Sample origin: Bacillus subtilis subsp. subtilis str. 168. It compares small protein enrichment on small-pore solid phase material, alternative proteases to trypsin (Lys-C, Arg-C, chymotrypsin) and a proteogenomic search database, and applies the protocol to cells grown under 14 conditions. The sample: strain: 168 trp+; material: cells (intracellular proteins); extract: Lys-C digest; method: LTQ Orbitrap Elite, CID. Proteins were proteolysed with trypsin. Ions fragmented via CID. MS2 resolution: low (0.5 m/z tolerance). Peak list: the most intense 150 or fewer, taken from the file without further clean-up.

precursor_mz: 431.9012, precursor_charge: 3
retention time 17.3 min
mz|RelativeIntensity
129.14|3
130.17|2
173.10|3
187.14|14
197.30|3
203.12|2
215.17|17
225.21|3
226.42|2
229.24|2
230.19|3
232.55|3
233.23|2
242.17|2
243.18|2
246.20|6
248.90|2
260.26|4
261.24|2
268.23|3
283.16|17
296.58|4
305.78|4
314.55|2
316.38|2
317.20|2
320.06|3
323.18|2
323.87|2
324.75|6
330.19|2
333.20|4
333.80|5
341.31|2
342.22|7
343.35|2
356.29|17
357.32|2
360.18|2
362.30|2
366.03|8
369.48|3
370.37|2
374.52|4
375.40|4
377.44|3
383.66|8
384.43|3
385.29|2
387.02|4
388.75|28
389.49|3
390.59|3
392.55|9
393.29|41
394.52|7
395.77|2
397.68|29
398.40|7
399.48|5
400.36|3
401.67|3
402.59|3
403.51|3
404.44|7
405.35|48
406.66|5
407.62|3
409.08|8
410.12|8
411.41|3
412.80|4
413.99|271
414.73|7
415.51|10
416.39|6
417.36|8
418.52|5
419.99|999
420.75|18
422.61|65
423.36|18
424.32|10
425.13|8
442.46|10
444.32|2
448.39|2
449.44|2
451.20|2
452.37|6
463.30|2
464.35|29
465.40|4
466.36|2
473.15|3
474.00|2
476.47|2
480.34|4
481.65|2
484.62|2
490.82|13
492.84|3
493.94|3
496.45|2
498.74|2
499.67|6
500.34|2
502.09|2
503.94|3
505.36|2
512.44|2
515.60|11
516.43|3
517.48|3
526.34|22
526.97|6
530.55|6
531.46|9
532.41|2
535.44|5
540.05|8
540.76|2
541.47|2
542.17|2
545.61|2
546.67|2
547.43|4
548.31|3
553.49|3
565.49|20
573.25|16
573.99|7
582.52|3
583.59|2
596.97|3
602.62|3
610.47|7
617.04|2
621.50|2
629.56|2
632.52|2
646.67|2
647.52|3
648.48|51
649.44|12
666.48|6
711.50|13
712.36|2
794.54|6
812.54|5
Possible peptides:
1) EIARTGTTAFAR, fairly high, 90%
Elemental formula: C55H92N18O18
Share of listed intensity explained: 8%
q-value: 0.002
Source protein: Acetolactate synthase small subunit (ilvH, P37252)
Protein positions: 146-157
Fragment matches:
393.29,y3
464.35,y4
565.49,y5
526.34,y10^2
648.48,y6-H2O
465.40,y4+i
649.44,y6-H2O+i